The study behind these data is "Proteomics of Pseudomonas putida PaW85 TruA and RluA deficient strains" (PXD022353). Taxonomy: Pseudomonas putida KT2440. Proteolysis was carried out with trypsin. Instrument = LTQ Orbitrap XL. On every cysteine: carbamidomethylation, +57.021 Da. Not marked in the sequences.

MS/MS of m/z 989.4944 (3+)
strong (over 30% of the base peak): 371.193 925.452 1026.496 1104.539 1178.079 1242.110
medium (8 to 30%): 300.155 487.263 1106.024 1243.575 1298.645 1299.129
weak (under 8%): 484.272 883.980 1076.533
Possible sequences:
1. AVEALQFGVAMPRPGYNVFVM(ox)GEPGTGR (favoured)
2. AVEALQFGVAMPRPGYNVYVMGEPGTGR (outside chance)
The fragments do not clearly separate these candidates.
Neutral mass: 2965.461 Da
Identified fragments, assuming the first: 300.155 (b3) | 371.193 (b4) | 484.272 (b5) | 487.263 (y5) | 925.452 (y17^2) | 1026.496 (y19^2) | 1104.539 (y21^2) | 1178.079 (y22^2) | 1242.110 (y23^2) | 1298.645 (y24^2)